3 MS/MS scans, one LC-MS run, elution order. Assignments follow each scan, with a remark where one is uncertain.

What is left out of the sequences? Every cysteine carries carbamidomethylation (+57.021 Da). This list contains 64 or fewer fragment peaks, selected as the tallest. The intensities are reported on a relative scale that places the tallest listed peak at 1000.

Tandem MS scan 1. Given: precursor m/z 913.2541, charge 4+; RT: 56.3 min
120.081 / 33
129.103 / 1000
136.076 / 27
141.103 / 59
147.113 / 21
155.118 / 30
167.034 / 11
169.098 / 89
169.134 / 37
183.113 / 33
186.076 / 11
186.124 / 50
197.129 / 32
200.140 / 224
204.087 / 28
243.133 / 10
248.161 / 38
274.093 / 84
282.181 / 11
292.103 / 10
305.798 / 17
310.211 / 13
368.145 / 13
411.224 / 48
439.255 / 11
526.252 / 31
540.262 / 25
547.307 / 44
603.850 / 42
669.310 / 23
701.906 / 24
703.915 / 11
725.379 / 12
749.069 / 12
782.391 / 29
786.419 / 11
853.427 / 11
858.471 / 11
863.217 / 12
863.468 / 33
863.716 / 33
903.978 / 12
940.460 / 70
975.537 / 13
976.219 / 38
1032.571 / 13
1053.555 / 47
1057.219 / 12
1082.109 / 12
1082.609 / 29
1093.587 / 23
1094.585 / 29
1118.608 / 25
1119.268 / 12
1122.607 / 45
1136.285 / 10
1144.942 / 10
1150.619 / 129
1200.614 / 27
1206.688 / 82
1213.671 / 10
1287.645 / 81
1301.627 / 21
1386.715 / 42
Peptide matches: none found

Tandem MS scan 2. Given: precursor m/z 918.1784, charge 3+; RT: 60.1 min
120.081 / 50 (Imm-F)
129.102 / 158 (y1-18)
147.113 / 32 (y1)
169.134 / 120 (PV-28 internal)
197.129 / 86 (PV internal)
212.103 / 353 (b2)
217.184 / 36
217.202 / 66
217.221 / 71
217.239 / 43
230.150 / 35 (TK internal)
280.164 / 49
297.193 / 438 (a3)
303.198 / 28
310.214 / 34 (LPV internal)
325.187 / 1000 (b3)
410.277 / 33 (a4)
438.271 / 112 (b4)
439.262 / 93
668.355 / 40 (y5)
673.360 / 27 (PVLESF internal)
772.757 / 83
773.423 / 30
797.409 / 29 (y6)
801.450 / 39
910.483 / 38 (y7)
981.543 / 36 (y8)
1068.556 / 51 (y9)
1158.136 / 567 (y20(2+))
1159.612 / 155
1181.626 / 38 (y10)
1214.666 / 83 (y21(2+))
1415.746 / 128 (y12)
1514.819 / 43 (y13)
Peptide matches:
#1 [Delta:H(2)C(2)]-QGLLPVLESFKVSFLSALEEYTKK - very likely, 90%

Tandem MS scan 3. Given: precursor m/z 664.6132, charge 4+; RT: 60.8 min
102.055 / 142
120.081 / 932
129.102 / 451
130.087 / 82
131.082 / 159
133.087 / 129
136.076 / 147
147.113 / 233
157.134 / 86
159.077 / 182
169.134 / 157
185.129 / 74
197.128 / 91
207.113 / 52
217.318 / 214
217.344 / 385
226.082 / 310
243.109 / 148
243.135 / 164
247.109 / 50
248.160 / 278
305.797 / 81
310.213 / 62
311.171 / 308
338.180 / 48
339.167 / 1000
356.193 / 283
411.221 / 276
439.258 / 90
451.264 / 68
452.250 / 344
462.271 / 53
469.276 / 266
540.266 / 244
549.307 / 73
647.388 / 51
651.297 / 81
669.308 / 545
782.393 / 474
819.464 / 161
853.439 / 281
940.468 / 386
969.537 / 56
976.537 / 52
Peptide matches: none found

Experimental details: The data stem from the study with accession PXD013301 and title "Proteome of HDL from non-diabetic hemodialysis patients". Origin (species): Homo sapiens. Conditions of this sample: material: HDL from plasma; clinical group: hemodialysis, non-diabetic. Proteolysis was carried out with trypsin. The instrument used was Q Exactive.